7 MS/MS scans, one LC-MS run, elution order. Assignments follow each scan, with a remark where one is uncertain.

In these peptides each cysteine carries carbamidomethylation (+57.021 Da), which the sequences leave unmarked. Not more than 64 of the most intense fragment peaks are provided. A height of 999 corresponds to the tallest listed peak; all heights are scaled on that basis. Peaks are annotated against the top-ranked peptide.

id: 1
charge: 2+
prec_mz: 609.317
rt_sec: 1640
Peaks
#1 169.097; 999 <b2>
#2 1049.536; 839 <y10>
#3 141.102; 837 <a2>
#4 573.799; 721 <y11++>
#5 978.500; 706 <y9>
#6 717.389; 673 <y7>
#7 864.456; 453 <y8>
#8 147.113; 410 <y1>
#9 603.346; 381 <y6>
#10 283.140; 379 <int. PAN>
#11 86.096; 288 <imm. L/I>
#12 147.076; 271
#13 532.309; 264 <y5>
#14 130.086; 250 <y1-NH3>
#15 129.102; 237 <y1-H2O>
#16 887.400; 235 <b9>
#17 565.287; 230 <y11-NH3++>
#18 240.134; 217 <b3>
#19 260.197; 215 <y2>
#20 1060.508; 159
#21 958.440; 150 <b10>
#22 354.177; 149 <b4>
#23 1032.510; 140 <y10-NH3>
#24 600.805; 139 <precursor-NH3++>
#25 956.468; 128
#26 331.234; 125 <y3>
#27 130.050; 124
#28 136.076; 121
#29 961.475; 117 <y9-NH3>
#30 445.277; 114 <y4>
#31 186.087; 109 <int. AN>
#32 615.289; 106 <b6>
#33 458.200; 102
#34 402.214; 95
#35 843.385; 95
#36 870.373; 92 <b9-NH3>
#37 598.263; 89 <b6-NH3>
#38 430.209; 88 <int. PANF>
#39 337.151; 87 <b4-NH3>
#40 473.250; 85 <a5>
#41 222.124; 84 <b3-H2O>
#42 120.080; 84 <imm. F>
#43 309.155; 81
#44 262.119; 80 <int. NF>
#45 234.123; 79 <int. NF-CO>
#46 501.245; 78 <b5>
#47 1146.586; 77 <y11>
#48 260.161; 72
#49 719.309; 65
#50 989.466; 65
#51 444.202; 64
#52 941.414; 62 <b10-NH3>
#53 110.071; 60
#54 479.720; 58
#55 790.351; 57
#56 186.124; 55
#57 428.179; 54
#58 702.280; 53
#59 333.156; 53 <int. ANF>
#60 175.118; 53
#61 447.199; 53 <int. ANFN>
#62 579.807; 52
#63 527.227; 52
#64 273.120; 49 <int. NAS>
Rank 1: APANFNASNAIK
Match probability: 0.99
Modified residues: none
Backbone bonds with an ion: 11 of 11
Termini: one end was not made by the enzyme

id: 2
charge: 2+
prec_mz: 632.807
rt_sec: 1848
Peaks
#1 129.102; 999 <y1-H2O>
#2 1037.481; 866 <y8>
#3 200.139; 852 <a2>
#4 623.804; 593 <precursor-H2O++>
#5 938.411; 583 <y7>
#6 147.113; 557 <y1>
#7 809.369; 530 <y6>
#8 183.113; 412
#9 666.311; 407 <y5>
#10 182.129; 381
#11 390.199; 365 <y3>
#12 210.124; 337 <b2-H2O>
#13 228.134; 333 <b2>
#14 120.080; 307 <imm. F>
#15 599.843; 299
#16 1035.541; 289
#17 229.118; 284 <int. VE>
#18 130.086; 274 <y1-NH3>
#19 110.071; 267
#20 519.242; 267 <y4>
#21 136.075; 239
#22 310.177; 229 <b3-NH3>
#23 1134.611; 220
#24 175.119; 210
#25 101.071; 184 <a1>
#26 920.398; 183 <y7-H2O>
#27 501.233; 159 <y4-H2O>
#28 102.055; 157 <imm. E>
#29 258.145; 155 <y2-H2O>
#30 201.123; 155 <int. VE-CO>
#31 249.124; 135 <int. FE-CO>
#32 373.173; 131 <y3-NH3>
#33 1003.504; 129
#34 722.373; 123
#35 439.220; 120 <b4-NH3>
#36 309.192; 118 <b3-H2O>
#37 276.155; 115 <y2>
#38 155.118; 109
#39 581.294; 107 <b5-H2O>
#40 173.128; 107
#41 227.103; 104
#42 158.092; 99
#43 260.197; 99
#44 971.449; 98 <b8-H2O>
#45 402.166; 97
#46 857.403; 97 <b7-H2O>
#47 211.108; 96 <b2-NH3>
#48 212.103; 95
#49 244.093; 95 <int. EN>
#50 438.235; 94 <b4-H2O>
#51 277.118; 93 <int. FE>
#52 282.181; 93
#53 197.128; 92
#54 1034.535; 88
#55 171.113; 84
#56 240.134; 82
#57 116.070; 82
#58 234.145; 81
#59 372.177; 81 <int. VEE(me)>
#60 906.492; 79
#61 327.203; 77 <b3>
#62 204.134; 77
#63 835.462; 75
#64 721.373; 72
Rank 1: QVVEE(me)FENEK
Match probability: 0.90
Modified residues: methylation on E5
Backbone bonds with an ion: 8 of 9

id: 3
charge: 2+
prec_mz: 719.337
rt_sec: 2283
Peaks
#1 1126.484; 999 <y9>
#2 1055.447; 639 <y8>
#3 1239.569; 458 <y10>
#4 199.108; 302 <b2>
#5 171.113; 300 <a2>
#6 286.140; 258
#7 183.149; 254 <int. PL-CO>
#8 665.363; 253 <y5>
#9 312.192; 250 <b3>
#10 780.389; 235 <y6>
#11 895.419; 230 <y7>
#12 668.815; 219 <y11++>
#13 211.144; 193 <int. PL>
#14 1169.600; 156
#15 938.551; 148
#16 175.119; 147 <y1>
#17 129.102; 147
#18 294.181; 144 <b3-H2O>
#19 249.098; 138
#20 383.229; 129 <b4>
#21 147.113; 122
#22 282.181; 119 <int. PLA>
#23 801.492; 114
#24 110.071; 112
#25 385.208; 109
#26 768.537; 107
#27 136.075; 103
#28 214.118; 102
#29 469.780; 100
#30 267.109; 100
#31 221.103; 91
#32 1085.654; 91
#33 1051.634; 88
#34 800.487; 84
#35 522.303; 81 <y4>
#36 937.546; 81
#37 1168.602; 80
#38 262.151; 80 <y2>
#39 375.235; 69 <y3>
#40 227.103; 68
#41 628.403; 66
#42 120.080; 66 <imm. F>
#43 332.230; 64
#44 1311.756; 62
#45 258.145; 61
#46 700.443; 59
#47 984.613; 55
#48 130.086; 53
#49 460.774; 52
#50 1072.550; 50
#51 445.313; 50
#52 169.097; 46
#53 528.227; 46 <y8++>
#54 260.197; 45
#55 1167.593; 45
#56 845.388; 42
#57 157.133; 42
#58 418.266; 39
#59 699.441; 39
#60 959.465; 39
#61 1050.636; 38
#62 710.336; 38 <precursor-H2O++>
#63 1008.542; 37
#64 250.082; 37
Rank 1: TPLACDDE(me)FISR
Match probability: 0.90
Modified residues: methylation on E8
Backbone bonds with an ion: 11 of 11

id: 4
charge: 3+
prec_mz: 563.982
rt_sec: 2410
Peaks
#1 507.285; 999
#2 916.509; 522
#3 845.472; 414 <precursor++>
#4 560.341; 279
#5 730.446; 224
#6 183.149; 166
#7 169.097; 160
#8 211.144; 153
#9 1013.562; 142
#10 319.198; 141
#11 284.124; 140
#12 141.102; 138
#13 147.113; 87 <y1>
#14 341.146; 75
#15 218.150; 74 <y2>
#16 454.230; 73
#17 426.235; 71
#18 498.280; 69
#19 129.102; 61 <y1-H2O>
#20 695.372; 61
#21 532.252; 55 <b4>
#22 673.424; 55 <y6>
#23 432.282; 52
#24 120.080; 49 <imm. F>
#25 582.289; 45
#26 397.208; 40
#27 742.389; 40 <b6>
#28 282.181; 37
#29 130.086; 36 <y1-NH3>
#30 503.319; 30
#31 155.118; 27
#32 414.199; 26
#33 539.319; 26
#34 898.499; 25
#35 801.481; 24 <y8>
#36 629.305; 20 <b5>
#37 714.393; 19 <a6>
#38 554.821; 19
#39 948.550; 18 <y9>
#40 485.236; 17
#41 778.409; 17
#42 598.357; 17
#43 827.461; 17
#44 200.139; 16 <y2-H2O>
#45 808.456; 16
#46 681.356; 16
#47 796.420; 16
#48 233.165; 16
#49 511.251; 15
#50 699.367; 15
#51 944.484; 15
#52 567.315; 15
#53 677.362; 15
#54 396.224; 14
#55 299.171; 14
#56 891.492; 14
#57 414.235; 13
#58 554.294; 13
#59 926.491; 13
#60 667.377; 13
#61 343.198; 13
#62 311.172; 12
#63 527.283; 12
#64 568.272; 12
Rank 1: (ac)-RFGEPIFGADKVLAK
Match probability: 0.35

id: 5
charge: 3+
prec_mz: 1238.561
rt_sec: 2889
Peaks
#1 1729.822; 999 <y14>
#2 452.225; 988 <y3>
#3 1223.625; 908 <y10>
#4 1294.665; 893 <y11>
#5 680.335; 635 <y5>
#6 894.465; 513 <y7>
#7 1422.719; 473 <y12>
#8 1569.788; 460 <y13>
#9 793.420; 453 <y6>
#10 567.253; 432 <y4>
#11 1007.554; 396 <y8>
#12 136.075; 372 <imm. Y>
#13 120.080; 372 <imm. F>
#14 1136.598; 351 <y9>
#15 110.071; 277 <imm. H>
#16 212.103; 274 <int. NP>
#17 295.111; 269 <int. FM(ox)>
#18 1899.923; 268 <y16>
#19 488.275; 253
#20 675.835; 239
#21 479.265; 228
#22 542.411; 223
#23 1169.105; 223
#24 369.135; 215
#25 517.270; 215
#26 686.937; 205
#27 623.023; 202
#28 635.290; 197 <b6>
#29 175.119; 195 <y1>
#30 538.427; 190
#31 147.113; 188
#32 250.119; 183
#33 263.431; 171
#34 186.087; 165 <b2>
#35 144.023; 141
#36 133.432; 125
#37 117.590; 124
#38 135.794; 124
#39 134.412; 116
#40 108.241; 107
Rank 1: ANPNHTGKEEYN(deam)YFM(ox)AVCFQASELTILDYNR isolated at M+1
Match probability: 0.75
Other possibilities: ANPN(deam)HTGKEEYNYFM(ox)AVCFQASELTILDYNR isolated at M+1 (0.10)

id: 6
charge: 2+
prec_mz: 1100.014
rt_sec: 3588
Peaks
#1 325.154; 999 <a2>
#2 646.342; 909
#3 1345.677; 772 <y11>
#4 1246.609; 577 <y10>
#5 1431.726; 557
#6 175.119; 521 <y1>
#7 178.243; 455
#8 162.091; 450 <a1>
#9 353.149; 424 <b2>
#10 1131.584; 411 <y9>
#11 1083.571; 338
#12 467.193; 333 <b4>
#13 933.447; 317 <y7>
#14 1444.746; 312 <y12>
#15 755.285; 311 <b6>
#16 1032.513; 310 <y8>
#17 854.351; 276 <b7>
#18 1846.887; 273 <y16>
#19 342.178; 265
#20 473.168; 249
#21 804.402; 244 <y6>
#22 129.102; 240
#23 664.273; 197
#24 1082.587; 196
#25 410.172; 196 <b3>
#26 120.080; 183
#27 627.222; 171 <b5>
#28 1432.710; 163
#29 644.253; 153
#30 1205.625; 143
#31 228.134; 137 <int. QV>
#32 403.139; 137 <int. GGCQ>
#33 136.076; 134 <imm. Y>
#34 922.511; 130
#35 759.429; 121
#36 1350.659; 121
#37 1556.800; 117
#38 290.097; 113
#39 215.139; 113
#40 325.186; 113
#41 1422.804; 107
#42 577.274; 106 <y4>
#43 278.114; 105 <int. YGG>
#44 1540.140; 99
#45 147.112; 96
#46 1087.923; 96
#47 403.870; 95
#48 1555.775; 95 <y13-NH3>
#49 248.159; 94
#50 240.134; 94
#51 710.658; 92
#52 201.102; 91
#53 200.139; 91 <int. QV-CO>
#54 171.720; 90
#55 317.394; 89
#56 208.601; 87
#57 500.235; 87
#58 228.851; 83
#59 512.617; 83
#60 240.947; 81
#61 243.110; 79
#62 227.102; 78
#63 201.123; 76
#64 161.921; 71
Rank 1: (+26)-YYGGCQVVDVVENLCIER
Match probability: 0.90
Modified residues: an acetaldehyde adduct on the N-terminus
Backbone bonds with an ion: 13 of 17

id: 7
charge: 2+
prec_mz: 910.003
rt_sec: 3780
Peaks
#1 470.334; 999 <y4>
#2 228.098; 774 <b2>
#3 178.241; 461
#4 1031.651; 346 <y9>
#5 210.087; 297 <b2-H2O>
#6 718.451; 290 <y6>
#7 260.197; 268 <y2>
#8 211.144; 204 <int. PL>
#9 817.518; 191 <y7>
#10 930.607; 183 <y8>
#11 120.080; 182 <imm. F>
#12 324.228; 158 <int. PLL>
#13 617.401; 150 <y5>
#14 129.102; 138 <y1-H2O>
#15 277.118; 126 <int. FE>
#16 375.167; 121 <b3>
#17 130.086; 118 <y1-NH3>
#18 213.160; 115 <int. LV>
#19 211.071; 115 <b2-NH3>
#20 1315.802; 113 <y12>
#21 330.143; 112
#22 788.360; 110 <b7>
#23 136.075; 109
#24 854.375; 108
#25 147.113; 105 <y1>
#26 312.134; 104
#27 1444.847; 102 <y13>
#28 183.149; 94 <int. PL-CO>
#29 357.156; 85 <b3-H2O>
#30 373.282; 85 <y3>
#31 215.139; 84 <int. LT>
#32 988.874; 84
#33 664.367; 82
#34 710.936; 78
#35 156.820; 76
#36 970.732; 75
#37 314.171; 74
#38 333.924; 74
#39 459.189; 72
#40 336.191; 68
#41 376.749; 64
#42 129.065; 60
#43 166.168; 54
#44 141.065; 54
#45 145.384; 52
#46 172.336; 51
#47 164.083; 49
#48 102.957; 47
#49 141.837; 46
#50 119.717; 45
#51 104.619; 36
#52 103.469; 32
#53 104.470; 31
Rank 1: (ac)-ANFEGNLTLVTFPLLK
Match probability: 0.75

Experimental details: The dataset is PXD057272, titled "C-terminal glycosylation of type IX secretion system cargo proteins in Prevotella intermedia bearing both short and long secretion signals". The sample was obtained from Prevotella intermedia ATCC 25611 = DSM 20706. Sample conditions: strain: ATCC 25611; medium: brain-heart infusion and tryptic soy broth with hemin, vitamin K and cysteine; time: 24 h growth. Proteolytic enzyme: trypsin. The instrument was Orbitrap Fusion Lumos.